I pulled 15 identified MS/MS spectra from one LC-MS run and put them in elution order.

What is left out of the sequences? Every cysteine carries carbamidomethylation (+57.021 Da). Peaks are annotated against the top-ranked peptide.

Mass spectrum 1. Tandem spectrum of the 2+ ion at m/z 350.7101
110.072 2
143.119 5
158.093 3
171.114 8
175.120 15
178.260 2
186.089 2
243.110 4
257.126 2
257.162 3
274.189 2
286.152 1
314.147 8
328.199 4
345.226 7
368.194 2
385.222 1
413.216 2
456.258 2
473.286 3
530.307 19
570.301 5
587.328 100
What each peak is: 143.119 a2 | 158.093 y1-NH3 | 171.114 b2 | 175.120 y1 | 186.089 int GQ | 243.110 int GGQ | 257.126 int GQA | 257.162 y2-NH3 | 274.189 y2 | 314.147 int GGQA | 328.199 y3-NH3 | 345.226 y3 | 456.258 y4-NH3 | 473.286 y4 | 530.307 y5 | 570.301 y6-NH3 | 587.328 y6
What it could be:
- IGGQAVR [99%]
Modifications: none
Chemical formula: C29H53N11O9
Error: +4.1 ppm
Matched intensity: 95%
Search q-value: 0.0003
Protein's organism: Rhizobium etli
Neutral mass: 699.406 Da

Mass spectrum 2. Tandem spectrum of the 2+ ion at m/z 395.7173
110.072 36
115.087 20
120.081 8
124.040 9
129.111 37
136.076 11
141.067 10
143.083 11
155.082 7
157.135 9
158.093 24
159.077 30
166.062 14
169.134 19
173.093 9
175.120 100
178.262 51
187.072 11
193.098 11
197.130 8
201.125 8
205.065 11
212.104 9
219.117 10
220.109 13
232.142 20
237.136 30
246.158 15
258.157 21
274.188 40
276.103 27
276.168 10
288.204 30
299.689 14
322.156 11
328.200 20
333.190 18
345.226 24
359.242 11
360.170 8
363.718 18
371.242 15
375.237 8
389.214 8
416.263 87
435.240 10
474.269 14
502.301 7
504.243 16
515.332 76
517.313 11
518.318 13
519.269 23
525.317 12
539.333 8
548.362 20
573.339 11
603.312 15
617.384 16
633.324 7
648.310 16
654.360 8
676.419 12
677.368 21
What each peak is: 158.093 y1-NH3 | 175.120 y1 | 212.104 b3-CH4SO | 232.142 y2 | 276.103 b3 | 328.200 y3-NH3 | 345.226 y3 | 363.718 parent-CH4SO^2 | 416.263 y4 | 515.332 y5
What it could be:
- AGM(ox)VAIGR [98%]
Modifications: oxidation on M3
Chemical formula: C32H59N11O10S
Error: +4.2 ppm
Matched intensity: 33%
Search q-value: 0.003
Protein's organism: Rhizobium etli
Neutral mass: 789.420 Da

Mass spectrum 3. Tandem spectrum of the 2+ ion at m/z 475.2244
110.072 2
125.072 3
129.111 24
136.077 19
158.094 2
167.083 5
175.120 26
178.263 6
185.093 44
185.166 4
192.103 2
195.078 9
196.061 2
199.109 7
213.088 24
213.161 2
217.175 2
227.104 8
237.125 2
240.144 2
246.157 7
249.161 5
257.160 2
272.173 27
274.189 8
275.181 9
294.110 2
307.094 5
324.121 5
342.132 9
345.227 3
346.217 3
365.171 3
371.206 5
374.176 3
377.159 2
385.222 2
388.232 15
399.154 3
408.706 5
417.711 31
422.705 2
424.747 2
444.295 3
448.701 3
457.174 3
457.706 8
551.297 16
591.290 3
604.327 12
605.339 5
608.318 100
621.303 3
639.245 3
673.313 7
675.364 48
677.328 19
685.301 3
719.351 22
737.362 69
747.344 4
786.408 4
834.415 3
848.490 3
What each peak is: 136.077 imm. Y | 158.094 y1-NH3 | 175.120 y1 | 185.093 a2 | 195.078 b2-H2O | 199.109 int PE-CO | 213.088 b2 | 227.104 int PE | 257.160 y2-NH3 | 274.189 y2 | 324.121 b3-H2O | 342.132 b3 | 371.206 y3-NH3 | 388.232 y3 | 399.154 b4 | 408.706 y7-H2O^2 | 417.711 y7^2 | 551.297 y4 | 591.290 y5-NH3 | 608.318 y5 | 719.351 y6-H2O | 737.362 y6 | 834.415 y7
What it could be:
- DPEGYNVR [99%]
Modifications: none
Chemical formula: C40H60N12O15
Error: +4.4 ppm
Matched intensity: 62%
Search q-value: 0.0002
Protein's organism: Rhizobium etli
Neutral mass: 948.434 Da

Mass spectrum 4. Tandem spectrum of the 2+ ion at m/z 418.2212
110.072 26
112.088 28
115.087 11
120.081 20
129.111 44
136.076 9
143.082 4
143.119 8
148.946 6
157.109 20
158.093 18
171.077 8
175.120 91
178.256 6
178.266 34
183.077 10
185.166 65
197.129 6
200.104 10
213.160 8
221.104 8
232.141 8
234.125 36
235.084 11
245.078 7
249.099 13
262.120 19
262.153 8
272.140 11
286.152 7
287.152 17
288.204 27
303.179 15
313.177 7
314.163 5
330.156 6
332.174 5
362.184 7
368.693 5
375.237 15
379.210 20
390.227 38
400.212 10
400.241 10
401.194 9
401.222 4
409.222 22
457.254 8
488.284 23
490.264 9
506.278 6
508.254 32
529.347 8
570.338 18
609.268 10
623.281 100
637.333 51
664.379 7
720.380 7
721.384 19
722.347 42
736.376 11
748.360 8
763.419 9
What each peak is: 112.088 imm. R-NH3 | 120.081 imm. F | 157.109 y1-H2O | 158.093 y1-NH3 | 175.120 y1 | 185.166 a2 | 213.160 b2 | 232.141 y2 | 362.184 y3-NH3 | 379.210 y3 | 508.254 y4 | 623.281 y5 | 722.347 y6
What it could be:
- IVDEFGR [99%]
Modifications: none
Chemical formula: C37H58N10O12
Error: +5.1 ppm
Matched intensity: 40%
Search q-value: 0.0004
Protein's organism: Rhizobium etli
Neutral mass: 834.428 Da

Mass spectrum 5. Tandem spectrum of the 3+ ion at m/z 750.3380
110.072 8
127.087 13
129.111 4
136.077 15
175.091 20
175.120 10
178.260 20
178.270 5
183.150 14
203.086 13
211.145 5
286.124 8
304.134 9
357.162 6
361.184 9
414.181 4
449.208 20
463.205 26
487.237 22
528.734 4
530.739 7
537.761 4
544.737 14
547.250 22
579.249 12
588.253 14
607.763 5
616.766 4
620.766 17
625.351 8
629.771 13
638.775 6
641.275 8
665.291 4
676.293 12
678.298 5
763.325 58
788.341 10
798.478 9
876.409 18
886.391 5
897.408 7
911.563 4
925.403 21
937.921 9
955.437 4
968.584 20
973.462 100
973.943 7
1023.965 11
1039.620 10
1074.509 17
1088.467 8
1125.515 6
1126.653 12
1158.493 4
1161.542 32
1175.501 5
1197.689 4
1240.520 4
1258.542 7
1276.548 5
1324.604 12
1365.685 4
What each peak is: 110.072 imm. H | 136.077 imm. Y | 175.091 a2 | 175.120 y1 | 183.150 int PI-CO | 203.086 b2 | 211.145 int PI | 286.124 b3-H2O | 304.134 b3 | 357.162 b4-H2O | 361.184 y3 | 414.181 int HEF | 449.208 int YSTP | 463.205 b8^2 | 487.237 y9^2 | 537.761 y10^2 | 544.737 b9^2 | 547.250 y5 | 579.249 b10-H2O^2 | 588.253 b10^2 | 629.771 b11-H2O^2 | 638.775 b11^2 | 641.275 b6 | 676.293 y6 | 678.298 b12-H2O^2 | 763.325 y7 | 788.341 b7 | 876.409 y8 | 897.408 a8 | 925.403 b8 | 937.921 y16^2 | 973.462 y9 | 1023.965 y18^2 | 1074.509 y10 | 1088.467 b9 | 1161.542 y11 | 1175.501 b10 | 1258.542 b11-H2O | 1276.548 b11 | 1324.604 y12
What it could be:
- AMTAHEFHYSTPISEGEGER [99%]
Modifications: none
Chemical formula: C96H141N27O34S
Error: +3.0 ppm
Matched intensity: 77%
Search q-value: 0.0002
Protein's organism: Rhizobium etli
Neutral mass: 2247.992 Da

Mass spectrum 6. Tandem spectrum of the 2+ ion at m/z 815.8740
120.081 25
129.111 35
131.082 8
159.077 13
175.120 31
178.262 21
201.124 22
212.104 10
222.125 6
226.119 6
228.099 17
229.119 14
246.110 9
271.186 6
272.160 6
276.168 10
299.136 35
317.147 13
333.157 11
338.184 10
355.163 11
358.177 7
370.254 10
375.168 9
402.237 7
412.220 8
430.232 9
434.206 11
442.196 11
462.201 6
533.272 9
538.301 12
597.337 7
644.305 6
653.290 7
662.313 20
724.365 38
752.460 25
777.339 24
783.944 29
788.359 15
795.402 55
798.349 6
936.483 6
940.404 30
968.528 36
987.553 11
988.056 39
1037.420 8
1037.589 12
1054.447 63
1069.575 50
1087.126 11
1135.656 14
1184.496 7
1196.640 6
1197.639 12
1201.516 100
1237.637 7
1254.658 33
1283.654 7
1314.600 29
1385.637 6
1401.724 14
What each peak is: 120.081 imm. F | 131.082 a2 | 159.077 b2 | 175.120 y1 | 228.099 b3-H2O | 246.110 b3 | 272.160 int SAL | 276.168 y2 | 299.136 b4-H2O | 317.147 b4 | 402.237 a5 | 412.220 b5-H2O | 430.232 b5 | 533.272 y4 | 644.305 y5-H2O | 662.313 y5 | 777.339 y6 | 940.404 y7 | 1037.420 y8-NH3 | 1054.447 y8 | 1184.496 y9-NH3 | 1201.516 y9 | 1314.600 y10 | 1385.637 y11
What it could be:
- SASALFNYDEQETR [99%]
Modifications: none
Chemical formula: C69H103N19O27
Error: +3.9 ppm
Matched intensity: 43%
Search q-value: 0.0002
Protein's organism: Rhizobium etli
Neutral mass: 1629.733 Da

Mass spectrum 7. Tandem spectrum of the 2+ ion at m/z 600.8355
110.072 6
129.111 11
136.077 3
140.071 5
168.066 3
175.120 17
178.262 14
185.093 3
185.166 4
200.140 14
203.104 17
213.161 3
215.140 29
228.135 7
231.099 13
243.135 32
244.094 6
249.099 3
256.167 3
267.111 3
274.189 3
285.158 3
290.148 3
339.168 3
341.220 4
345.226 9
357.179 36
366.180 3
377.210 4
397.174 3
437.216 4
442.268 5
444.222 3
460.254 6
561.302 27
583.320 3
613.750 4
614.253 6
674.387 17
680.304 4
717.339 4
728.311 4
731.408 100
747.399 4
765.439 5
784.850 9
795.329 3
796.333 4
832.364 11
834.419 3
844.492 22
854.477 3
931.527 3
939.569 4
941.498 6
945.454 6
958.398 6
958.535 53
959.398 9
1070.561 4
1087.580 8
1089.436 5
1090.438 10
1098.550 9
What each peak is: 175.120 y1 | 200.140 int NL-CO | 215.140 a2 | 228.135 int NL | 243.135 b2 | 244.094 int EN | 274.189 y2 | 285.158 int NLG | 339.168 b3-H2O | 345.226 y3 | 357.179 b3 | 460.254 y4 | 561.302 y5 | 674.387 y6 | 731.408 y7 | 844.492 y8 | 958.535 y9 | 1070.561 y10-NH3 | 1087.580 y10
What it could be:
- LENLGLTDAVR [99%]
Modifications: none
Chemical formula: C51H89N15O18
Error: +4.5 ppm
Matched intensity: 62%
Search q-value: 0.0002
Neutral mass: 1199.656 Da

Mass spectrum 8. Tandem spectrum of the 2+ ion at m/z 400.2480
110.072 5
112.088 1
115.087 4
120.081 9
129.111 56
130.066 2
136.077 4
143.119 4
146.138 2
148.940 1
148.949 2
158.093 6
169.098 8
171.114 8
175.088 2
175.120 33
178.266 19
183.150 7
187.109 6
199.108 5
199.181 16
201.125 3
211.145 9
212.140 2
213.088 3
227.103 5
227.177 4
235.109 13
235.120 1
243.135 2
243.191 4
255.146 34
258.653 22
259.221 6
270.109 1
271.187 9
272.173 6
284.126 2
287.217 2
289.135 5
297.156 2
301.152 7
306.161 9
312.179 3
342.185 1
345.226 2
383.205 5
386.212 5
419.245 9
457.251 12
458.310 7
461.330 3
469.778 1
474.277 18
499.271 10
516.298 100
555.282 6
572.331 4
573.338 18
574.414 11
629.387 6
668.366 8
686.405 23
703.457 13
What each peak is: 112.088 imm. R-NH3 | 143.119 a2 | 158.093 y1-NH3 | 171.114 b2 | 175.120 y1 | 258.653 y4^2 | 289.135 y2-NH3 | 306.161 y2 | 342.185 int PLM | 419.245 y3 | 499.271 y4-NH3 | 516.298 y4 | 629.387 y5 | 686.405 y6
What it could be:
- LGIPLMR [99%]
Modifications: none
Chemical formula: C36H66N10O8S
Error: +3.6 ppm
Matched intensity: 38%
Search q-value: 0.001
Protein's organism: Rhizobium etli
Neutral mass: 798.481 Da

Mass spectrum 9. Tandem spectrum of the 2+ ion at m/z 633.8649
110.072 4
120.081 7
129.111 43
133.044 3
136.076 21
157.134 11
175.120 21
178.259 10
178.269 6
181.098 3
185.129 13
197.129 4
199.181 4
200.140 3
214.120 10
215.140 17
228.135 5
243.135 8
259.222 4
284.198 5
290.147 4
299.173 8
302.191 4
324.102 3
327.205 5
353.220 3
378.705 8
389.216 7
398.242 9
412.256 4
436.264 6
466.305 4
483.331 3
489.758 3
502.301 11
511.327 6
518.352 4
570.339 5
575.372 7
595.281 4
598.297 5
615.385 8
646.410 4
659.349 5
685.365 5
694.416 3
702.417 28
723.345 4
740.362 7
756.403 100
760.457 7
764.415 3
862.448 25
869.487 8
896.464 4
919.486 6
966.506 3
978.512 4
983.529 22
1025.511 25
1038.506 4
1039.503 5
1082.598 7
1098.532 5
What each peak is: 157.134 a2 | 175.120 y1 | 185.129 b2 | 284.198 b3 | 327.205 int LVN | 378.705 y7^2 | 398.242 b4 | 483.331 a5 | 511.327 b5 | 659.349 y6 | 756.403 y7 | 869.487 y8 | 966.506 y9-NH3 | 983.529 y9 | 1082.598 y10
What it could be:
- ALVNLPGIENAR [99%]
Modifications: none
Chemical formula: C55H95N17O17
Error: +4.8 ppm
Matched intensity: 37%
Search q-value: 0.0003
Protein's organism: Rhizobium etli
Neutral mass: 1265.715 Da
Likely interfering peptide: ELYCSLLVDR/2 at m/z 634.32, with 243.135 b2 | 290.147 y2 | 389.216 y3 | 502.301 y4 | 615.385 y5 | 702.417 y6 | 862.448 y7 | 1025.511 y8

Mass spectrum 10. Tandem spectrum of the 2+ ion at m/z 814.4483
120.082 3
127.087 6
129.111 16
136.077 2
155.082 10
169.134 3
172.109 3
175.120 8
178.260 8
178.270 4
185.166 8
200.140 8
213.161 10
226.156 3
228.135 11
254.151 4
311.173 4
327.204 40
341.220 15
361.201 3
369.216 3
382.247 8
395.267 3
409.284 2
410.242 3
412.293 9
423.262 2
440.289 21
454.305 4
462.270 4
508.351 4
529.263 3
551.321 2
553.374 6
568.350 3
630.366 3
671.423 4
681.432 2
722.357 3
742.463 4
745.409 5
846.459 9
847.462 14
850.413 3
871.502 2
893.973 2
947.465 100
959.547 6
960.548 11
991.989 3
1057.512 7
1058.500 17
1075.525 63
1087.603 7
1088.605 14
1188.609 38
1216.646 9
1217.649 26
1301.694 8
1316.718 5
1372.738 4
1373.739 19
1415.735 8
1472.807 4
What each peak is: 175.120 y1 | 185.166 a2 | 200.140 int LN-CO | 213.161 b2 | 228.135 int LN | 327.204 b3 | 341.220 int LNL | 412.293 a4 | 423.262 b4-NH3 | 440.289 b4 | 454.305 int LNLI | 462.270 y4 | 529.263 y9-H2O^2 | 553.374 b5 | 681.432 b6 | 722.357 y6 | 850.413 y7 | 947.465 y8 | 1057.512 y9-H2O | 1058.500 y9-NH3 | 1075.525 y9 | 1188.609 y10 | 1301.694 y11 | 1415.735 y12
What it could be:
- VLNLIQPQMESLSR [99%]
Modifications: none
Chemical formula: C70H122N20O22S
Error: +3.5 ppm
Matched intensity: 62%
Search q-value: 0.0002
Protein's organism: Rhizobium etli
Neutral mass: 1626.882 Da

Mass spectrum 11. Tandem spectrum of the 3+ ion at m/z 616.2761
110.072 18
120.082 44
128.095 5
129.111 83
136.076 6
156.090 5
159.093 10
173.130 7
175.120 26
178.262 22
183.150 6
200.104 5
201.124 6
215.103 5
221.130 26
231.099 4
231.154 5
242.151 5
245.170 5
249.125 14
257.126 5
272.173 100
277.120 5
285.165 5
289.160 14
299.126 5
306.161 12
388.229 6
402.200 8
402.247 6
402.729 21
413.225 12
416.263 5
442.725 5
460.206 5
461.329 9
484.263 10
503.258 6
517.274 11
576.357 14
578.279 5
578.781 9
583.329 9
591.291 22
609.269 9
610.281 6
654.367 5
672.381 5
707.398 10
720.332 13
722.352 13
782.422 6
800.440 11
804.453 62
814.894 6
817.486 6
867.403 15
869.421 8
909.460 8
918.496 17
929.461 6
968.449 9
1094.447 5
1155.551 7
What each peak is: 120.082 imm. F | 175.120 y1 | 221.130 a2 | 249.125 b2 | 257.126 int ANA | 272.173 y2 | 591.291 y5 | 720.332 y6 | 867.403 y7 | 968.449 y8
What it could be:
- TFANADQMTFEGFDPR [90%]
Modifications: none
Chemical formula: C81H115N21O27S
Error: +3.9 ppm
Matched intensity: 33%
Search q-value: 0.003
Protein's organism: Rhizobium etli
Neutral mass: 1845.806 Da

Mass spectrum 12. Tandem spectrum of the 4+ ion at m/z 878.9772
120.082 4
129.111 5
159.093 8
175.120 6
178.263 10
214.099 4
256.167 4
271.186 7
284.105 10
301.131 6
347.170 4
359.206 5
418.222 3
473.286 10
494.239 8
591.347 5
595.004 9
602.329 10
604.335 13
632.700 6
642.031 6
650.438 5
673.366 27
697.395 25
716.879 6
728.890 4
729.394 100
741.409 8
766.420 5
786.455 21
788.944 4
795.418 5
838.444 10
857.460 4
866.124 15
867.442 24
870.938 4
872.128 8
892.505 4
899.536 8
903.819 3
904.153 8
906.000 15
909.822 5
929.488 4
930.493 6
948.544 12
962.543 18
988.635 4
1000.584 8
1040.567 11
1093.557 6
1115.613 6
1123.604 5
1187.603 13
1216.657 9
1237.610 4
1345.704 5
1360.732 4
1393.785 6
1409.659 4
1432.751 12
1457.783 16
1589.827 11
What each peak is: 120.082 imm. F | 175.120 y1 | 473.286 y5 | 602.329 y6 | 604.335 b17^3 | 642.031 b18^3 | 650.438 b6 | 673.366 y7 | 766.420 b21^3 | 786.455 y8 | 788.944 b15^2 | 795.418 y15^2 | 838.444 b23^3 | 872.128 b24^3 | 899.536 y9 | 906.000 b17^2 | 909.822 b25^3 | 962.543 b18^2 | 988.635 b10 | 1000.584 y10 | 1115.613 y11 | 1216.657 y12 | 1345.704 y13 | 1589.827 y15
What it could be:
- RPIAVLPLGAHEQHGPHLPFETDTLIAEGIAGR [90%]
Modifications: none
Chemical formula: C158H250N46O45
Error: +3.1 ppm
Matched intensity: 36%
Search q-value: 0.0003
Protein's organism: Rhizobium etli
Neutral mass: 3511.880 Da

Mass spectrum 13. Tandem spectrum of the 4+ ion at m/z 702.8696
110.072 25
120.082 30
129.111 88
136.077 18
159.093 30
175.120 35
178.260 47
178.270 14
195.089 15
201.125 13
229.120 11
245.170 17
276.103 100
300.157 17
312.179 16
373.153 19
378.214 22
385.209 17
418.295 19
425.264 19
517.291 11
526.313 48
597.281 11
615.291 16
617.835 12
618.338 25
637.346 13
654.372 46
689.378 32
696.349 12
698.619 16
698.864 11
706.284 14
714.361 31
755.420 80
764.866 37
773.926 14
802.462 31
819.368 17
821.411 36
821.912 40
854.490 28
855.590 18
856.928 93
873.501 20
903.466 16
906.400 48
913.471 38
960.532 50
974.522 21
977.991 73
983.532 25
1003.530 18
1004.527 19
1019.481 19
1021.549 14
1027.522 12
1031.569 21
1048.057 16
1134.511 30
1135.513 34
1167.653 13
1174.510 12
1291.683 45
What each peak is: 110.072 imm. H | 120.082 imm. F | 136.077 imm. Y | 175.120 y1 | 195.089 b2 | 201.125 int VT | 229.120 int EV | 312.179 y2 | 378.214 y6^2 | 425.264 y3 | 526.313 y4 | 597.281 b6-H2O | 615.291 b6 | 637.346 y5-NH3 | 654.372 y5 | 696.349 b7-H2O | 698.619 parent-NH3^4 | 698.864 parent-NH3^4 13C | 714.361 b7 | 755.420 y6 | 764.866 b14^2 | 773.926 y13^2 | 821.411 b15^2 | 821.912 b15^2 13C | 854.490 y7 | 856.928 b16^2 | 913.471 b17^2 | 974.522 y17^2 | 977.991 b18^2 | 983.532 y8 | 1027.522 b19^2 | 1048.057 y18^2 | 1167.653 y10
What it could be:
- HGLGYSVFSSVQHEIALEVTQTIHR [99%]
Modifications: none
Chemical formula: C125H194N36O38
Error: +4.9 ppm
Matched intensity: 52%
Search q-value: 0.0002
Protein's organism: Rhizobium etli
Neutral mass: 2807.449 Da

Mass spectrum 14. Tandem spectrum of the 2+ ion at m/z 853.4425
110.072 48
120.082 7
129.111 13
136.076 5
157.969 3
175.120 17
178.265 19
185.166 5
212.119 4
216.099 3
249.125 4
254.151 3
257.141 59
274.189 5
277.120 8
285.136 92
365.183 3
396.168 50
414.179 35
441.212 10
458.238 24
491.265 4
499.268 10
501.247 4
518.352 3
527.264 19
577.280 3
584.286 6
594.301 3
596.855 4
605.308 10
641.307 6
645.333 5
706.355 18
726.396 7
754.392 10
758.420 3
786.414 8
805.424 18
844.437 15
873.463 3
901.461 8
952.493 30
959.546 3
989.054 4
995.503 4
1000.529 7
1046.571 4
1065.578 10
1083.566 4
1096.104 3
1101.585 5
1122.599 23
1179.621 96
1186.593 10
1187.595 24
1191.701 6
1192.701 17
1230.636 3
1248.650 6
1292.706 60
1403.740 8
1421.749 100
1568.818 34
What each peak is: 110.072 imm. H | 120.082 imm. F | 175.120 y1 | 249.125 int TF | 257.141 a2 | 277.120 int FE | 285.136 b2 | 396.168 b3-H2O | 414.179 b3 | 441.212 y4-NH3 | 458.238 y4 | 499.268 a4 | 527.264 b4 | 584.286 b5 | 605.308 y5 | 641.307 b6 | 706.355 y6 | 726.396 a7 | 754.392 b7 | 805.424 y7 | 844.437 parent-H2O^2 | 873.463 a8 | 901.461 b8 | 952.493 y8 | 1000.529 b9 | 1065.578 y9 | 1083.566 b10-H2O | 1101.585 b10 | 1122.599 y10 | 1179.621 y11 | 1230.636 b11-H2O | 1248.650 b11 | 1292.706 y12 | 1403.740 y13-H2O | 1421.749 y13 | 1568.818 y14
What it could be:
- HFEIGGLFVTFPGER [99%]
Modifications: none
Chemical formula: C81H116N20O21
Error: +4.7 ppm
Matched intensity: 83%
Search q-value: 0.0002
Protein's organism: Rhizobium etli
Neutral mass: 1704.870 Da

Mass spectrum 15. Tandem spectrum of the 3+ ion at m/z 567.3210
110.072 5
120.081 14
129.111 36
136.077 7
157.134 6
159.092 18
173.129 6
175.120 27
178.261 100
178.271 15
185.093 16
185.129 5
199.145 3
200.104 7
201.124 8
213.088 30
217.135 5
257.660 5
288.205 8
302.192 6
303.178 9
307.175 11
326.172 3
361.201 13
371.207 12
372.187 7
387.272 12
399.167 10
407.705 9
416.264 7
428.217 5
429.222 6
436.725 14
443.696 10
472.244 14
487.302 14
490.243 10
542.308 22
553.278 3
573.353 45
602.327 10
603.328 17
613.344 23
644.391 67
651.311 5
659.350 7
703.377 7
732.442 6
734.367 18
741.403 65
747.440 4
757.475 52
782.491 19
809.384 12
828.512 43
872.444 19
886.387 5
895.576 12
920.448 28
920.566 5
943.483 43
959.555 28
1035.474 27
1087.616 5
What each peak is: 157.134 int LA-CO | 159.092 imm. W | 173.129 int SL-CO | 175.120 y1 | 185.129 int LA | 200.104 int AQ | 201.124 int SL | 288.205 y2 | 307.175 b6^2 | 371.207 b7^2 | 387.272 y3 | 428.217 b8-NH3^2 | 429.222 b4 | 436.725 b8^2 | 472.244 b9^2 | 542.308 b5 | 573.353 y4 | 613.344 b6 | 644.391 y5 | 741.403 b7 | 757.475 y6 | 828.512 y7 | 872.444 b8 | 943.483 b9 | 959.555 y8 | 1087.616 y9
What it could be:
- RGQSLAQMAIAWVLR [99%]
Modifications: none
Chemical formula: C75H126N24O19S
Error: +3.5 ppm
Matched intensity: 53%
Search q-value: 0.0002
Protein's organism: Rhizobium etli
Neutral mass: 1698.941 Da

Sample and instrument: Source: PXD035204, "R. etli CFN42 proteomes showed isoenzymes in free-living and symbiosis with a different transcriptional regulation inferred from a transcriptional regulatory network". Sample from Rhizobium etli CFN 42. Sample conditions: strain: CFN42; material: bacteroids from root nodules; setting: symbiosis with Phaseolus vulgaris; time: 18 days post-inoculation. Proteolysis was carried out with trypsin. Measured on LTQ (HCD).